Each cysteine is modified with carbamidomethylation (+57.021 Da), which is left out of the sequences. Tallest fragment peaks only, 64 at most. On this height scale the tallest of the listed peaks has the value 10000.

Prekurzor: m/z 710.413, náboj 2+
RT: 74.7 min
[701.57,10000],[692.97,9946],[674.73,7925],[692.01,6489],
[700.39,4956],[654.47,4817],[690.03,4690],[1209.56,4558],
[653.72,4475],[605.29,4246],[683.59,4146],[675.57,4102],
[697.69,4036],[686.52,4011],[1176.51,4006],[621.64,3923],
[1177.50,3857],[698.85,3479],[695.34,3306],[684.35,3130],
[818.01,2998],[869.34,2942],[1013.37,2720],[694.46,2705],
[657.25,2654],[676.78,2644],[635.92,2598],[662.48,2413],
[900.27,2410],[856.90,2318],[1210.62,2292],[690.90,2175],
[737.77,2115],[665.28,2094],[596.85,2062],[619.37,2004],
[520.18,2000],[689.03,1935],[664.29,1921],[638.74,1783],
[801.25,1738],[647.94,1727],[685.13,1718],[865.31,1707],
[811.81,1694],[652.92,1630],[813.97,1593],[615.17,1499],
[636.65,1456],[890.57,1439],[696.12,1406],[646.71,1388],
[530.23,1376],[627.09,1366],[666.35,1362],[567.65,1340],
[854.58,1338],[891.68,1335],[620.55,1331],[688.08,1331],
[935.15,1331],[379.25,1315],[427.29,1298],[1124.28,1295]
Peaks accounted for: y5 at 530.23; y8 +GTL at 801.25; y9 +V at 900.27; y10 +L at 1013.37; y12 +PV at 1209.56; y12++ at 605.29; y13++ +P at 653.72; b5 at 520.18; b6 +V at 619.37; b9 +GTL at 890.57; b12 +GND at 1176.51; a4 at 379.25; prec-H2O++ at 701.57; y12 13C at 1210.62
Candidate sequences:
- LPPVLVGTLGNDPK: 99%
Mods: none | Chemical formula: C65H110N16O19 | Theoretical neutral mass: 1418.8133 Da | Explained intensity: 25% | Bonds covered: 7 of 13 | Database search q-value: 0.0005 | Measured neutral mass: 1418.811 Da

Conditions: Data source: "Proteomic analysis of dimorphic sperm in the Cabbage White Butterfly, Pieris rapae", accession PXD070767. Source organism: Pieris rapae rapae. Proteins were proteolysed with trypsin. Run on Orbitrap Fusion Lumos, fragmented with CID. Expect fragment mass errors of up to 0.5 m/z.